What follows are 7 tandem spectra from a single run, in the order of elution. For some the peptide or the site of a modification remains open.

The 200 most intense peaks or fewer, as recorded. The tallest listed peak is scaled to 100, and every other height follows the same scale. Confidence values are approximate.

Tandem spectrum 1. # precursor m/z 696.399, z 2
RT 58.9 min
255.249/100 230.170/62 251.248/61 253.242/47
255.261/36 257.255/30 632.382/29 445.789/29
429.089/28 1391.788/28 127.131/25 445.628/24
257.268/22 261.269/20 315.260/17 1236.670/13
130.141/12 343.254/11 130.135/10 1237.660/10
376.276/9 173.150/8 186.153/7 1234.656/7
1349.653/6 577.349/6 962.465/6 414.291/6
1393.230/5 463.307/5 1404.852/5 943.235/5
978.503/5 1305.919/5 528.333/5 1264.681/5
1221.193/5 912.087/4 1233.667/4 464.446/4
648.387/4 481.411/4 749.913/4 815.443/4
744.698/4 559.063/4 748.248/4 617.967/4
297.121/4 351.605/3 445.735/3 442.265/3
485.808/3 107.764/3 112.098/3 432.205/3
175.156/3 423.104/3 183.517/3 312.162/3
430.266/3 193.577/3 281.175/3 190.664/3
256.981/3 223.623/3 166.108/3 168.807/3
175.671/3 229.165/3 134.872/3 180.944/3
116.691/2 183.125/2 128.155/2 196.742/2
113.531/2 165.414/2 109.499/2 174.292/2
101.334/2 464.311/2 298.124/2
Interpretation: [+229.1629]-LANSEANSK[+229.1629]
Estimated confidence: highly likely
Modifications: a TMT 6/10/11-plex tag on the N-terminus and a TMT 6/10/11-plex tag on K9
Peak assignments:
y1 376.276
y2 463.307
y3 577.349
y4 648.387
y7 978.503
b1 343.254
b2 414.291
b3 528.333
b6 815.443
a1 315.260
prec 1391.788
intact tag 230.170
reporter 127.131
reporter 130.135
reporter 130.141
y2 iso1 464.311

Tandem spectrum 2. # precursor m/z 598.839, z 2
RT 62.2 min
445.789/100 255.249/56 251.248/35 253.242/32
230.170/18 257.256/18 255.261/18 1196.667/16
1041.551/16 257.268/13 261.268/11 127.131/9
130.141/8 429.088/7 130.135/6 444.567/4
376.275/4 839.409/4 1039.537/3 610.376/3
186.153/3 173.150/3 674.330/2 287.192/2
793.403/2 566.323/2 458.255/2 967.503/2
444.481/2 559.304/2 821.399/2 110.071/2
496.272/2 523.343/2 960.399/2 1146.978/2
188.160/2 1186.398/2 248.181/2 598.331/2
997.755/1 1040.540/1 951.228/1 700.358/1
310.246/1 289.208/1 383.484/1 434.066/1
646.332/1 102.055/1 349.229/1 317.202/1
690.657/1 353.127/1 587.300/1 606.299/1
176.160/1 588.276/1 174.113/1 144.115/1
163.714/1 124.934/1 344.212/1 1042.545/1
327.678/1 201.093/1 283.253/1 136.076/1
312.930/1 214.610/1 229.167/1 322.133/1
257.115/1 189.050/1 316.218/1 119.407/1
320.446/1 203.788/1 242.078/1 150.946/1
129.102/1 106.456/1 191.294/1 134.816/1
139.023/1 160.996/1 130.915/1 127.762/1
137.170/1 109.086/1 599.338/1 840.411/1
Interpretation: [+229.1629]-GGNESFK[+229.1629]
Estimated confidence: highly likely
Modifications: a TMT 6/10/11-plex tag on the N-terminus and a TMT 6/10/11-plex tag on K7
Peak assignments:
y1 376.275
y2 523.343
y3 610.376
b1 287.192
b2 344.212
b3 458.255
b4 587.300
b5 674.330
b6 821.399
a2 316.218
a4 559.304
a5 646.332
a6 793.403
prec 1196.667
immonium E 102.055
intact tag 230.170
reporter 127.131
reporter 130.135
reporter 130.141

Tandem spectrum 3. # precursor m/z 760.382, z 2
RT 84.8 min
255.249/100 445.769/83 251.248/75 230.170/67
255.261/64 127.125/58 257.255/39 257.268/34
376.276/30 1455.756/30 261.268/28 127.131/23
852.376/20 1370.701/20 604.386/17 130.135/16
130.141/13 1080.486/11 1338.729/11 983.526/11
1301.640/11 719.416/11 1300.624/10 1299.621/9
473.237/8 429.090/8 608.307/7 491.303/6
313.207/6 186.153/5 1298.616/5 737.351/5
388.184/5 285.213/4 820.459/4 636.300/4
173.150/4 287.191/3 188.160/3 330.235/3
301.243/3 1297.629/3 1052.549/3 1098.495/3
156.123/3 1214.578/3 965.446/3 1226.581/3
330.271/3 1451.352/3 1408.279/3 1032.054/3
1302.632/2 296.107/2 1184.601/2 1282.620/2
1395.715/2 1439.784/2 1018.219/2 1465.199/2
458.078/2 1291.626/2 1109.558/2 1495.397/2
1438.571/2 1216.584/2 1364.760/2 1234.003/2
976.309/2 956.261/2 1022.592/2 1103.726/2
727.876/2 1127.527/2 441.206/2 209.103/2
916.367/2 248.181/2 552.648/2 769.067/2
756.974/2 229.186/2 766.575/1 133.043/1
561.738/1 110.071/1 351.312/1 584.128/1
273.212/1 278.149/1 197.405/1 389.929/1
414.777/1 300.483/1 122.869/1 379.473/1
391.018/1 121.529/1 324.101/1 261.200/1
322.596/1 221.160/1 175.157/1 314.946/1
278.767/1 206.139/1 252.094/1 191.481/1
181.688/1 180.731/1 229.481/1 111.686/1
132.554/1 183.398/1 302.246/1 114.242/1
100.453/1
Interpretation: [+229.1629]-M[+15.9949]C[+57.0215]YTDLDK[+229.1629]
Estimated confidence: highly likely
Modifications: a TMT 6/10/11-plex tag on the N-terminus, oxidation on M1, carbamidomethylation on C2 and a TMT 6/10/11-plex tag on K8
Peak assignments:
y1 376.276
y2 491.303
y3 604.386
y4 719.416
y5 820.459
y6 983.526
b5 916.367
b2-64 473.237
b3-64 636.300
b4-64 737.351
b5-64 852.376
b7-64 1080.486
immonium C(cam) 133.043
intact tag 230.170
reporter 127.125
reporter 127.131
reporter 130.135
reporter 130.141

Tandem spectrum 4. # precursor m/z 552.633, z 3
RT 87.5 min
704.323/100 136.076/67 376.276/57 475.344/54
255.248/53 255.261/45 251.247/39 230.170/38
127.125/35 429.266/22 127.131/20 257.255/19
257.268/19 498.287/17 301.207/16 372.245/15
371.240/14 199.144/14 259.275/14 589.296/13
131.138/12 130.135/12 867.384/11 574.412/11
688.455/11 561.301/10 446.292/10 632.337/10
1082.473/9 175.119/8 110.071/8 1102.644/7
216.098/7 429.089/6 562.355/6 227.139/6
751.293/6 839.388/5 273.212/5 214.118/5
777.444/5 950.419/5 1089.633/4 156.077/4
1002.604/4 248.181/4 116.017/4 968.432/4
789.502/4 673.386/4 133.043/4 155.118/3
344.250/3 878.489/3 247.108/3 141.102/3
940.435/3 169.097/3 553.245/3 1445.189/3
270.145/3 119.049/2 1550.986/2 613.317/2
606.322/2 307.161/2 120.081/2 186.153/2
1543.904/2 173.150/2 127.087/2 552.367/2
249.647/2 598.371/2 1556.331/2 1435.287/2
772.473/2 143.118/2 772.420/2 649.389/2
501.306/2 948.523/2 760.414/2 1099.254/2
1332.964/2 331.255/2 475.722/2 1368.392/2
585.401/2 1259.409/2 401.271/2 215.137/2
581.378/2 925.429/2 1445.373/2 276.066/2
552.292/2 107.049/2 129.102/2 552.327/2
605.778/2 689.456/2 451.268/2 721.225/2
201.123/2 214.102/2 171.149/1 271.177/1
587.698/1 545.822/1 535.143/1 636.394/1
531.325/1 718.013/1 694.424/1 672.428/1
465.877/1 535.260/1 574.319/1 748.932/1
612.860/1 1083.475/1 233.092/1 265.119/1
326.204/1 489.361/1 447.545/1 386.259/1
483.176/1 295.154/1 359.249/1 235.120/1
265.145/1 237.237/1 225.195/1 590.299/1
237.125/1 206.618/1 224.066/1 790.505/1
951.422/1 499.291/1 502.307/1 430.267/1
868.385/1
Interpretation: [+229.1629]-AAGC[+57.0215]DYTNVVK[+229.1629]
Estimated confidence: almost certain
Modifications: a TMT 6/10/11-plex tag on the N-terminus, carbamidomethylation on C4 and a TMT 6/10/11-plex tag on K11
Peak assignments:
y1 376.276
y2 475.344
y3 574.412
y4 688.455
y5 789.502
b1 301.207
b2 372.245
b3 429.266
b4 589.296
b5 704.323
b6 867.384
b7 968.432
b8 1082.473
y1-17 359.249
y5-17 772.473
b7-18 950.419
a1 273.212
a2 344.250
a3 401.271
a4 561.301
a6 839.388
a7 940.435
int VV-28 171.149
int VV 199.144
int NV 214.118
int TN 216.098
int YT-28 237.125
int YT-18 247.108
int YT 265.119
int C[+57.0215]D 276.066
immonium C(cam) 133.043
immonium Y 136.076
intact tag 230.170
reporter 127.125
reporter 127.131
reporter 130.135
reporter 131.138
b3 iso1 430.267
b4 iso1 590.299
y4 iso1 689.456
y5 iso1 790.505
b6 iso1 868.385
b7-18 iso1 951.422
b8 iso1 1083.475

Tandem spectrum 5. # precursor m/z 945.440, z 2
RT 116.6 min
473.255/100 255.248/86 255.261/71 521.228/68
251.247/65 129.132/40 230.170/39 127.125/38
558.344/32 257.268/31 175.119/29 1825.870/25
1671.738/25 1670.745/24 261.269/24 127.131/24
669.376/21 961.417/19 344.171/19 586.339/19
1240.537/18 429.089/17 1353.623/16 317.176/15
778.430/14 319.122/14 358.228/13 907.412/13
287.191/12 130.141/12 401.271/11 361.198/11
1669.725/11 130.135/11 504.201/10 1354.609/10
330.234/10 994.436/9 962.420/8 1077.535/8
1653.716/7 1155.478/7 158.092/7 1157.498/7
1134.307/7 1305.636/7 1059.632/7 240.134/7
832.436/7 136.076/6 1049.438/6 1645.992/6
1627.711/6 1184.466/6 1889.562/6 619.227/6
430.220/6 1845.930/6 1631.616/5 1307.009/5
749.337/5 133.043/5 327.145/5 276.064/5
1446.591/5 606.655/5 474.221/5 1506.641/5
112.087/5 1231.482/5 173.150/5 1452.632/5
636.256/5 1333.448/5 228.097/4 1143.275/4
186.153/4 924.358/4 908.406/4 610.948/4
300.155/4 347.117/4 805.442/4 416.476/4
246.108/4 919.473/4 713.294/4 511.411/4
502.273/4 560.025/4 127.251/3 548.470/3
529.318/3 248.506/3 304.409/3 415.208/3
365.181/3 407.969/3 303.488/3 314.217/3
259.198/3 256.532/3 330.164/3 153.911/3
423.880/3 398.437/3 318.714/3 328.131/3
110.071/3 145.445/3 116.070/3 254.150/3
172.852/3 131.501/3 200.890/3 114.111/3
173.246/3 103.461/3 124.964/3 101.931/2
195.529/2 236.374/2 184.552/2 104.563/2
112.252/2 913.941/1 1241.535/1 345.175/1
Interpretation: [+229.1629]-GADIM[+15.9949]YSGTIDC[+57.0215]WR
Estimated confidence: about even
Alternatives: [+229.1629]-GADIM[+15.9949]YSGTLDC[+57.0215]WR [about even]
Peak assignments (best match):
y1 175.119
y2 361.198
y3 521.228
y4 636.256
y5 749.337
y7 907.412
y8 994.436
y9 1157.498
b1 287.191
b2 358.228
b3 473.255
b4 586.339
y1-17 158.092
y2-17 344.171
y3-17 504.201
y4-17 619.227
y10-64 1240.537
y11-64 1353.623
b5-64 669.376
b6-64 832.436
b7-64 919.473
b9-64 1077.535
a1 259.198
a2 330.234
a4 558.344
int SGT-18 228.097
int SGT 246.108
int ADI 300.155
int TID 330.164
immonium R-17 112.087
immonium C(cam) 133.043
immonium Y 136.076
intact tag 230.170
reporter 127.125
reporter 127.131
reporter 129.132
reporter 130.135
reporter 130.141
y2-17 iso1 345.175
y10-64 iso1 1241.535

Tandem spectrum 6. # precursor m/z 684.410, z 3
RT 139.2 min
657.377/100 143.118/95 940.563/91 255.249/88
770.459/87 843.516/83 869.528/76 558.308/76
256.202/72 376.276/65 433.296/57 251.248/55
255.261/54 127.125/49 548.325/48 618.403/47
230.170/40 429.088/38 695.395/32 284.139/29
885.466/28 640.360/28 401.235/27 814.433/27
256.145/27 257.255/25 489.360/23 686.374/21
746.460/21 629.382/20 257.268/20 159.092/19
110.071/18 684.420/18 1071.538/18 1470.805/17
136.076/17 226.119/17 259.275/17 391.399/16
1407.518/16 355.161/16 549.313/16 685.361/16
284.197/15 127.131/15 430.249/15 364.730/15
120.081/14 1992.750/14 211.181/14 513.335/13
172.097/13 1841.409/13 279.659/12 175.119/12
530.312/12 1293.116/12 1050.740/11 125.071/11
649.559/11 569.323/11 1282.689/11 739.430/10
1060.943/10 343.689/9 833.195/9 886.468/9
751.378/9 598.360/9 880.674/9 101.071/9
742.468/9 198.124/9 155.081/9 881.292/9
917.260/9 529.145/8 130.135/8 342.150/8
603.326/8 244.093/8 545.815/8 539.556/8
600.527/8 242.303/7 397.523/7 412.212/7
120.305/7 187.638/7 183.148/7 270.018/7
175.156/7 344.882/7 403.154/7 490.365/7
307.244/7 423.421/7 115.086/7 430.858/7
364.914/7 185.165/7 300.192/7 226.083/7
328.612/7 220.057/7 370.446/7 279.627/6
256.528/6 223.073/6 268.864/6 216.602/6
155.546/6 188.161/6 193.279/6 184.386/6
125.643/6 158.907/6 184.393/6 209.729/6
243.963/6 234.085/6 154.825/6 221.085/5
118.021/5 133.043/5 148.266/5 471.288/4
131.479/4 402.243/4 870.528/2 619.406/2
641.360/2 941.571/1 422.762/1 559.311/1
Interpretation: [+229.1629]-AEQVLVLEPPQELK[+229.1629]
Estimated confidence: almost certain
Modifications: a TMT 6/10/11-plex tag on the N-terminus and a TMT 6/10/11-plex tag on K14
Peak assignments:
y1 376.276
y2 489.360
y3 618.403
y4 746.460
y5 843.516
y6 940.563
b2 430.249
b3 558.308
b4 657.377
b5 770.459
b6 869.528
y4-18(2+) 364.730
a3 530.312
a4 629.382
a5 742.468
int PQE 355.161
immonium Q 101.071
intact tag 230.170
reporter 127.125
reporter 127.131
reporter 130.135
y2 iso1 490.365
b3 iso1 559.311
y3 iso1 619.406
b6 iso1 870.528
y6 iso1 941.571

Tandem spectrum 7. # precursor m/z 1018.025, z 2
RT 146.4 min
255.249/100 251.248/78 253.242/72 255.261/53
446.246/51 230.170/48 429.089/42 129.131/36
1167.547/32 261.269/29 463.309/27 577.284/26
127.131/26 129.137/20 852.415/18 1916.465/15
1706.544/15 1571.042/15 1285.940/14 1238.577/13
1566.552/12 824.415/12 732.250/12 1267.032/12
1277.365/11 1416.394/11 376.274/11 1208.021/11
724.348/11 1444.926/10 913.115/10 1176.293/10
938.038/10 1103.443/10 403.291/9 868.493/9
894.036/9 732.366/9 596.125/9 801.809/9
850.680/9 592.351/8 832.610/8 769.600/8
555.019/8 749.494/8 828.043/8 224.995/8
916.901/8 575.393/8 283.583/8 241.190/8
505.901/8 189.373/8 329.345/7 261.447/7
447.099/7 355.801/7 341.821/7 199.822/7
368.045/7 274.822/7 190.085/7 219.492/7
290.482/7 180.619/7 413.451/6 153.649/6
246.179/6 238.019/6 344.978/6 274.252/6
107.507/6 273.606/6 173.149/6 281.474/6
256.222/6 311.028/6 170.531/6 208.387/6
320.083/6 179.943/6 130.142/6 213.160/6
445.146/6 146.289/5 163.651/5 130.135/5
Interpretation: [+229.1629]-TDMFQTVDLYESK[+229.1629]
Estimated confidence: almost certain
Modifications: a TMT 6/10/11-plex tag on the N-terminus and a TMT 6/10/11-plex tag on K13
Peak assignments:
y1 376.274
y2 463.309
y3 592.351
y5 868.493
b2 446.246
b3 577.284
b4 724.348
b5 852.415
b8 1167.547
a5 824.415
intact tag 230.170
reporter 127.131
reporter 129.131
reporter 129.137
reporter 130.135
reporter 130.142

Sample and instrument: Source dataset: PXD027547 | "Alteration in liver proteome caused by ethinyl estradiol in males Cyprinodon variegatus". Material from Cyprinodon variegatus was analysed. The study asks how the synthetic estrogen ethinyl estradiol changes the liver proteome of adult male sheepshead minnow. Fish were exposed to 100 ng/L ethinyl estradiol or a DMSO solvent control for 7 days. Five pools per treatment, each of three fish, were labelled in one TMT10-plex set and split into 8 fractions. Conditions of this sample: run type: fraction series; material: liver; sex: male; TMT mix: 5 ethinyl estradiol 100 ng/L pools and 5 solvent control (DMSO) pools; time: 7 days exposure. Digestion enzyme: trypsin. Spectra were acquired on LTQ Orbitrap Elite.